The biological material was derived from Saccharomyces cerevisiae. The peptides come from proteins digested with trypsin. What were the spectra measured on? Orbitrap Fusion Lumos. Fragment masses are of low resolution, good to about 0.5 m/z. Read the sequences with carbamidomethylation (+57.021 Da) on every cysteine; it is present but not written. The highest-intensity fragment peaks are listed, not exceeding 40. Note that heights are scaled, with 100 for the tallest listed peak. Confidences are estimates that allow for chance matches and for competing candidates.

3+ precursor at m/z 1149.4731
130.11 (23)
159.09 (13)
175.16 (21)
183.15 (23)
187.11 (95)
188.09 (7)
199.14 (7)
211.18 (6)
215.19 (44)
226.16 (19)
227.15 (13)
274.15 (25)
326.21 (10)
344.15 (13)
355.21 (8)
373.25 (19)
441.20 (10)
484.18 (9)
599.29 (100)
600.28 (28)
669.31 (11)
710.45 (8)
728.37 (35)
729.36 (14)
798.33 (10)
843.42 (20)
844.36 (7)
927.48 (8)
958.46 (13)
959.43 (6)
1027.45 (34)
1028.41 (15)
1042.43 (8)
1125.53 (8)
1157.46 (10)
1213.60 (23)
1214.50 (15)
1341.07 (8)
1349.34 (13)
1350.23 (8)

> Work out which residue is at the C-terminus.
Arginine [R].

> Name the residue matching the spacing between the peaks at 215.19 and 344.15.
Measured gap 128.96 versus residue mass 129.04: a match to glutamate (E).

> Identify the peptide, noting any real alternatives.
TLEPIPKEENAEEDDES(ph)EWS(ph)DDEPEVVR
Estimated probability: 98%

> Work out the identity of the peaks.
{"159.09": "immonium W", "175.16": "y1", "187.11": "a2", "215.19": "b2", "274.15": "y2", "326.21": "b3-18", "344.15": "b3", "355.21": "y3-18", "373.25": "y3", "441.20": "b4", "599.29": "y5", "600.28": "y5 M+1", "710.45": "y6-18", "728.37": "y6", "729.36": "y6 M+1", "798.33": "b14^2", "843.42": "y7", "844.36": "y7 M+1", "958.46": "y8", "959.43": "y8 M+1", "1027.45": "y9-98", "1028.41": "y9-98 M+1", "1125.53": "y9", "1213.60": "y10-98", "1214.50": "y10-98 M+1"}

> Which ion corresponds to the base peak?
m/z 599.29, ion y5, the last 5 residues (PEVVR), charge 1+.

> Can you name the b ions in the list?
b2, b3, b4 and b14.